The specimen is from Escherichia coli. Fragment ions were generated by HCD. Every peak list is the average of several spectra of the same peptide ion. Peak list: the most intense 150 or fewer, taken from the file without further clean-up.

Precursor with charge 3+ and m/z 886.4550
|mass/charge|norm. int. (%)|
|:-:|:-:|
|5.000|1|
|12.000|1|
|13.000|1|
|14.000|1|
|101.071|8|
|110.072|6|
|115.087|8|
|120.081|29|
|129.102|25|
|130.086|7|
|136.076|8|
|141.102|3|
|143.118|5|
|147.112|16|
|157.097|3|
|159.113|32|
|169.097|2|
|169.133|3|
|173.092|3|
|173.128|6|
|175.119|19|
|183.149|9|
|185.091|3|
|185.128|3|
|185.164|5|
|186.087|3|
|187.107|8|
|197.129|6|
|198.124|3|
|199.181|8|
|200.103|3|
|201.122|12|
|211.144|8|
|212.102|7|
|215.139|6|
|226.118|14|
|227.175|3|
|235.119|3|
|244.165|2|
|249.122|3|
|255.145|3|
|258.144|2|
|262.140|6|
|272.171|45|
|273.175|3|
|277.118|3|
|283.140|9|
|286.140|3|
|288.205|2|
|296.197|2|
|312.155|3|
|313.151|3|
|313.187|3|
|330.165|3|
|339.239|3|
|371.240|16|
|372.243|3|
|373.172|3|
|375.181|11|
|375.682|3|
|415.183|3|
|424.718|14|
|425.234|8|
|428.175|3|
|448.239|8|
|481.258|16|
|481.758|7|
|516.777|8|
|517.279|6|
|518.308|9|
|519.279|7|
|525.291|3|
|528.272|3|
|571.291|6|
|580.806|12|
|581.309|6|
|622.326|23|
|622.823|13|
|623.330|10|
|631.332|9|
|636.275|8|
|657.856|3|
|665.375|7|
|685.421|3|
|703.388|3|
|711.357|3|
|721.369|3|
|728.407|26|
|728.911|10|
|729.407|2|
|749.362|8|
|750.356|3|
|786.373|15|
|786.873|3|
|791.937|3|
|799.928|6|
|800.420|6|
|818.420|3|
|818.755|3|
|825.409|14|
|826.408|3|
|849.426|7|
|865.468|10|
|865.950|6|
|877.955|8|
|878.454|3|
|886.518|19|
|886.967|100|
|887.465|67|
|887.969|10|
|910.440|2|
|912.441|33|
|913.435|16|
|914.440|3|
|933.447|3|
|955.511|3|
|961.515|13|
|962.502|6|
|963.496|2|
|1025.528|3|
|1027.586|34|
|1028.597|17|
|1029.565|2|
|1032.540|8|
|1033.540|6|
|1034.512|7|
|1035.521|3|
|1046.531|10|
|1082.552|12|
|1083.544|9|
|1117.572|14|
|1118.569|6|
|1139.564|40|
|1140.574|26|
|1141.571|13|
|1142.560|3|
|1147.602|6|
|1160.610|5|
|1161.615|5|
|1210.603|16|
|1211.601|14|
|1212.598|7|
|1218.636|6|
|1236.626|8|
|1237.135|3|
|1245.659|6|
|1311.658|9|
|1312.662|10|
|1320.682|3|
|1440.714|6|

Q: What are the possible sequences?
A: SVPQSDAHLVLAQTAGGLSC[Carbamidomethyl]FFVPR (secure, 99%)

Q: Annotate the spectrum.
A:
imm. Q	101.071
imm. H	110.072
imm. F	120.081
a2	159.113
b2-H2O	169.097
y1	175.119
internal AGG	186.087
b2	187.107
y2-NH3	255.145
internal GLS	258.144
y2	272.171
y2 13C	273.175
internal PQS	313.151
internal LAQ	313.187
y3	371.240
y3 13C	372.243
internal PQSD	428.175
y4	518.308
internal PQSDAH	636.275
y5	665.375
y13-H2O^2+	711.357
y6	825.409
y6 13C	826.408
y7	912.441
y7 13C	913.435
y7 13C2	914.440
y8	1025.528
b10	1034.512
b10 13C	1035.521
y9	1082.552
y9 13C	1083.544
y10	1139.564
y10 13C	1140.574
y10 13C2	1141.571
y10 13C3	1142.560
b11	1147.602
y11	1210.603
y11 13C	1211.601
y11 13C2	1212.598
b12	1218.636
y12	1311.658
y12 13C	1312.662

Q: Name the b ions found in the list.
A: b2, b10, b11 and b12.

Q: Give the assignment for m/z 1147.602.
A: At m/z 1147.602: b11, corresponding to the first 11 residues (SVPQSDAHLVL), charge 1+.

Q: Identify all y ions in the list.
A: y1, y2, y3, y4, y5, y6, y7, y8, y9, y10, y11 and y12.

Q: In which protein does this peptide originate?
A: Putative acyl-CoA dehydrogenase AidB (aidB, P33224), residues 218 to 242.